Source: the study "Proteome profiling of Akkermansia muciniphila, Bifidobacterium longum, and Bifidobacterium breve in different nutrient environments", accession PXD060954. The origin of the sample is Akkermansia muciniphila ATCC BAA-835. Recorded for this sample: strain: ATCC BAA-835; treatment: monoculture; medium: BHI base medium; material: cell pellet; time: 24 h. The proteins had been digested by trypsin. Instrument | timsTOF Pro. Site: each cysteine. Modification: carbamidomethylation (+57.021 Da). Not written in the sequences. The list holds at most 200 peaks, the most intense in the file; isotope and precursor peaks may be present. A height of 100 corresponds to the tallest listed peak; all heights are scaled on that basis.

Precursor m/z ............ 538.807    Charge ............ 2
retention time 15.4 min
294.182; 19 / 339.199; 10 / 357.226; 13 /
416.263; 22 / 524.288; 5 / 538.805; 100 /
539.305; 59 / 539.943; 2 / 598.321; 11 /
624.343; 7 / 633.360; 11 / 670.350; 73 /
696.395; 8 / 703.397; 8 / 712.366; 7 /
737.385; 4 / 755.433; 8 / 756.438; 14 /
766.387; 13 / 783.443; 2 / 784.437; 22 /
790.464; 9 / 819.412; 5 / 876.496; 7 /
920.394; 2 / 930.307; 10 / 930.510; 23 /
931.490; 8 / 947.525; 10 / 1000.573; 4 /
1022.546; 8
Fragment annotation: 294.18 y2, 633.36 y5, 876.50 y7, 670.35 b6, 783.44 b7, 930.51 b8, 524.29 b5-NH3, 357.23 internal-LSR
Possible peptides:
- SLSRPELFK 98%
Formula: C49H81N13O14
Calculated mass: 1075.6026 Da
Cleavages seen: 5 of 8
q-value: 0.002
From protein: Phosphoenolpyruvate-protein phosphotransferase (Amuc_1756, B2UML8)
Protein's organism: Akkermansia muciniphila
Neutral mass: 1075.599 Da